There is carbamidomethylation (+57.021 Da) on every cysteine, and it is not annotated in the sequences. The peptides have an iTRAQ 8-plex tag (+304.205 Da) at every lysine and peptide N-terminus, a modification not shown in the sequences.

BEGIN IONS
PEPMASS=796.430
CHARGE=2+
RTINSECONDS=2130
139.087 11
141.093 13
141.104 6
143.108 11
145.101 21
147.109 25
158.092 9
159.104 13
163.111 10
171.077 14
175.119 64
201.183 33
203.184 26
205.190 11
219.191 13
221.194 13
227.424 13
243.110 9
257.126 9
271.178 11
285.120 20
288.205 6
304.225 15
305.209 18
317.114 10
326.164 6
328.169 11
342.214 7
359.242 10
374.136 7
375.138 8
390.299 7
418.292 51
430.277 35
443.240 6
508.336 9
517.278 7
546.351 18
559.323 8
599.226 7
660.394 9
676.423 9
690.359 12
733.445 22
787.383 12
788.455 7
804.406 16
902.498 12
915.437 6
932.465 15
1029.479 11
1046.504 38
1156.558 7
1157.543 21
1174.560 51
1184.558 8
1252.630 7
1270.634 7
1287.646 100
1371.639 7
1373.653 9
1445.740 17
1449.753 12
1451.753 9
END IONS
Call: LQNQNMEAALR, 99%
Share of listed intensity explained: 54%
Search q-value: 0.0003
Protein: NF-kappa-B essential modulator (IKBKG, A0A452FTN5)
Residues: 193-203
Organism: Capra hircus
Stretches of unproven order: none
Labelled peaks: 158.092 = y1-NH3 | 175.119 = y1 | 243.110 = int(QN) | 271.178 = y2-NH3 | 288.205 = y2 | 342.214 = y3-NH3 | 359.242 = y3 | 390.299 = a1 | 418.292 = b1 | 430.277 = y4 | 546.351 = b2 | 559.323 = y5 | 660.394 = b3 | 690.359 = y6 | 787.383 = y7-NH3 | 788.455 = b4 | 804.406 = y7 | 902.498 = b5 | 915.437 = y8-NH3 | 932.465 = y8 | 1029.479 = y9-NH3 | 1046.504 = y9 | 1156.558 = y10-H2O | 1157.543 = y10-NH3 | 1174.560 = y10 | 1287.646 = b9-NH3

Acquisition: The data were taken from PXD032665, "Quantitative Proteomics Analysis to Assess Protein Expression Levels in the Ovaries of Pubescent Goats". This sample is of Capra hircus origin. Recorded for this sample: strain: Anhui white goat; material: ovary; itraq mix: prepubertal and pubertal ovaries. Digestion protease: trypsin. The mass spectrometer used for acquisition was Q Exactive HF.